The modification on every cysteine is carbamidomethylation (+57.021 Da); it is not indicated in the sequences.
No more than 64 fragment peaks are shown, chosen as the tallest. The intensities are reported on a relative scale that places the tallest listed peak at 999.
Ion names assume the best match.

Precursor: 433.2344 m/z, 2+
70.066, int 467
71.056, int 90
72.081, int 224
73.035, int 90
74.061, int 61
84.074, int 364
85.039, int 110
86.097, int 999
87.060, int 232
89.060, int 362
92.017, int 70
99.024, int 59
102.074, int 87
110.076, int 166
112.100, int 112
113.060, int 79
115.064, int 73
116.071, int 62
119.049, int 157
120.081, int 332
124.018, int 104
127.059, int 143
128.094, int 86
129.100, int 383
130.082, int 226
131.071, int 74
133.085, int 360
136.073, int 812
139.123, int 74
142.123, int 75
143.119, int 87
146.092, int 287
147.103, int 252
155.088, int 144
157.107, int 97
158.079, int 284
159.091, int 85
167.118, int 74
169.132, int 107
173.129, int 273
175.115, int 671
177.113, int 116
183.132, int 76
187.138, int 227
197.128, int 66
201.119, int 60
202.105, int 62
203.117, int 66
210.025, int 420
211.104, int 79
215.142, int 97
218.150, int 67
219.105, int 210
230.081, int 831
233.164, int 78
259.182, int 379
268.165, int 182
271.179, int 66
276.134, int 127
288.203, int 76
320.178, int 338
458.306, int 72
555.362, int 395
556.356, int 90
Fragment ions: 288.20 (y2), 458.31 (y4), 555.36 (y5), 157.11 (y1-H2O), 271.18 (y2-NH3), 70.07 (immonium P), 86.10 (immonium L/I)
Possible sequences: {"YM[Oxidation]PGLLR": 0.98}
PTMs: oxidation on M2
Formula: C39H64N10O10S
Calculated mass: 864.4528 Da
Matched intensity: 17%
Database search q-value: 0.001
Neutral mass: 864.454 Da
Order taken from the database: Y1-M2, G4-L5, L6-R7

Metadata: The sample derives from Mus musculus. Recorded for this sample: strain: C57BL/6J; material: brain extracellular vesicles. Protease used: trypsin. The peptides were measured on Q Exactive HF.